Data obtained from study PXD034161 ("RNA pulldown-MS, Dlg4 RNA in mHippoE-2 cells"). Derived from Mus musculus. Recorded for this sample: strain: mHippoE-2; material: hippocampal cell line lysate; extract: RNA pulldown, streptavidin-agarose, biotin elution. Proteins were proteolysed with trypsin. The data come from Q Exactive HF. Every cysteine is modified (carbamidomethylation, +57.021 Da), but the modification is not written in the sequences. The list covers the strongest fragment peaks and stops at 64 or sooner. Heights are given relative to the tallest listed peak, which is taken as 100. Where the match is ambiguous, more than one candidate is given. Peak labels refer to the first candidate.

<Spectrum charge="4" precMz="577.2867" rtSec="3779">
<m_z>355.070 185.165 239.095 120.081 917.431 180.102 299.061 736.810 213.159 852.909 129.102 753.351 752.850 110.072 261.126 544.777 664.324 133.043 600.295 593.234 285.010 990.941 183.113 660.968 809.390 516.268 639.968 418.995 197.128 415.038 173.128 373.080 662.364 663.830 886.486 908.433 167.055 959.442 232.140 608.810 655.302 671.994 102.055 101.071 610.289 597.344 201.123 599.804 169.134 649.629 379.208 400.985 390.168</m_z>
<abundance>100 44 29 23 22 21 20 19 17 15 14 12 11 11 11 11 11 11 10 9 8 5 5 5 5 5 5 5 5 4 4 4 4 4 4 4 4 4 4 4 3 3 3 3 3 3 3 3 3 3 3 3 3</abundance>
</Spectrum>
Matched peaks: 232.140 [y2 +GR], 379.208 [y3 +F], 516.268 [y4 +H], 886.486 [y7 +KLE], 544.777 [y9^2 +SD], 608.810 [y10^2 +Q], 752.850 [y12^2 +CQ], 809.390 [y13^2 +L], 852.909 [y14^2 +S], 917.431 [y15^2 +E], 990.941 [y16^2 +M(+15.99)], 660.968 [y16^3], 213.159 [b2 +VI], 599.804 [y10-H2O^2], 600.295 [y10-NH3^2], 663.830 [y11-H2O^2], 664.324 [y11-NH3^2], 185.165 [a2], 390.168 [internal LM(+15.99)E], 101.071 [imm. Q], 102.055 [imm. E], 110.072 [imm. H], 120.081 [imm. F], 133.043 [imm. C(cam)], 753.351 [y12^2 M+1]
Peptide matches:
* VILM(+15.99)ESLCQQSDKLEHFGR (confidence 0.99)
Formula: C98H160N28O32S2; Calculated mass: 2305.1195 Da; Mass error: -0.8 ppm; Cleavages seen: 12 of 18; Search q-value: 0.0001; From protein: Cytospin-A (Specc1l, Q2KN98); Measured neutral mass: 2305.118 Da; Order not shown by the fragments: V1-I2, C8-Q9, S11-D12, K13-E15, G18-R19